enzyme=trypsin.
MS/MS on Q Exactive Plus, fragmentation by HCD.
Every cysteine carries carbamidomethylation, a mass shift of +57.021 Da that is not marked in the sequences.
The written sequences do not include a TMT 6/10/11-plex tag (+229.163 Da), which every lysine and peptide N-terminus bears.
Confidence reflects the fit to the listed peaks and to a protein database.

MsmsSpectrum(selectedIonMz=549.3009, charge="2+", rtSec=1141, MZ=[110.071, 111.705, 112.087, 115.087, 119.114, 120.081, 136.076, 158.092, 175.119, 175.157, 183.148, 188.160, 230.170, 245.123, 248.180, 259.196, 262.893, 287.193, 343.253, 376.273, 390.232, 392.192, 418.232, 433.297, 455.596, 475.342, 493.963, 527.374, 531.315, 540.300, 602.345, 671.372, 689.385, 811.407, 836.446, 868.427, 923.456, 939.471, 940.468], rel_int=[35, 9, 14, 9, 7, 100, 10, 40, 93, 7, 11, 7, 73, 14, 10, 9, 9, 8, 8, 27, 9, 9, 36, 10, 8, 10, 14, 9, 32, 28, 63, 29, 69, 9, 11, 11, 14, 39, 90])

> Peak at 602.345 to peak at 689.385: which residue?
It works out to 87.040, which fits serine (S) (residue mass 87.032).

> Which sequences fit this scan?
GMIASFSR
Match confidence: 99%

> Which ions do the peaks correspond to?
y1 at 175.119, y7 at 811.407, b1 at 287.193, b2 at 418.232, b3 at 531.315, b4 at 602.345, b5 at 689.385, b6 at 836.446, y1-NH3 at 158.092, y2-NH3 at 245.123, y3-NH3 at 392.192, b5-H2O at 671.372, a1 at 259.196, a2 at 390.232, p-H2O++ at 540.300, imm(R-NH3) at 112.087, imm(F) at 120.081, whole tag at 230.170

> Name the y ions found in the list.
y1 and y7.

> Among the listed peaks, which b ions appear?
b1, b2, b3, b4, b5 and b6.

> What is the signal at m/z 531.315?
At m/z 531.315: b3, corresponding to the first 3 residues (GMI), charge 1+.

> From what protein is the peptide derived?
fructose-bisphosphate aldolase (EKJ_15590, A0A3T1CIB2), residues 273 to 280; the same sequence is also encoded elsewhere (other genes: 1).